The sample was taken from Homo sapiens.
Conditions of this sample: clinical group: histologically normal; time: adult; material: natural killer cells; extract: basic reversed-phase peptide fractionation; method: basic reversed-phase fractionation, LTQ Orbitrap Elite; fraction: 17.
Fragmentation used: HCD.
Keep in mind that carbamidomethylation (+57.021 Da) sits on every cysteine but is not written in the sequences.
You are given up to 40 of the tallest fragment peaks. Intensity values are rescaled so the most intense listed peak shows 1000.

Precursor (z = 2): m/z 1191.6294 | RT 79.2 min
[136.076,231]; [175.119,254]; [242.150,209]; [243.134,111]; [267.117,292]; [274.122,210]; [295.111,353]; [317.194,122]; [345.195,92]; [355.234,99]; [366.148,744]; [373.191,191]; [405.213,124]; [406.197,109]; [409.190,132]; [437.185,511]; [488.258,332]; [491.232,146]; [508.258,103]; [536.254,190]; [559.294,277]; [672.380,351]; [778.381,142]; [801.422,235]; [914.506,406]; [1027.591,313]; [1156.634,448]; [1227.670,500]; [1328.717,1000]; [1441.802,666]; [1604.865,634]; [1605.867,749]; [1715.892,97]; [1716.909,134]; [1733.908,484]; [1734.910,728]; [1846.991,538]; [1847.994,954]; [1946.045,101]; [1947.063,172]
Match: YMAAVLEYLTAEILELAGNAAR (confident, 99%)
Modified residues: none; Chemical formula: C107H172N26O33S; Calculated monoisotopic mass: 2381.2301 Da; Cleavages seen: 18 of 21; Measured neutral mass: 2381.244 Da; Order not shown by the fragments: Y1-M2, G18-N19
Explained peaks:
y1: 175.119
y3: 317.194
y5: 488.258
y6: 559.294
y7: 672.380
y8: 801.422
y9: 914.506
y10: 1027.591
y11: 1156.634
y12: 1227.670
y13: 1328.717
y14: 1441.802
y15: 1604.865
y16: 1733.908
y17: 1846.991
y18: 1946.045
b2: 295.111
b3: 366.148
b4: 437.185
b5: 536.254
b7: 778.381
y16-H2O: 1715.892
a2: 267.117
a4: 409.190
a5: 508.258
AAV internal: 242.150
LE internal: 243.134
MAA internal: 274.122
AAVL internal: 355.234
MAAV internal: 373.191
LEY internal: 406.197
immonium Y: 136.076
y15 isotope: 1605.867
y16-H2O isotope: 1716.909
y16 isotope: 1734.910
y17 isotope: 1847.994
y18 isotope: 1947.063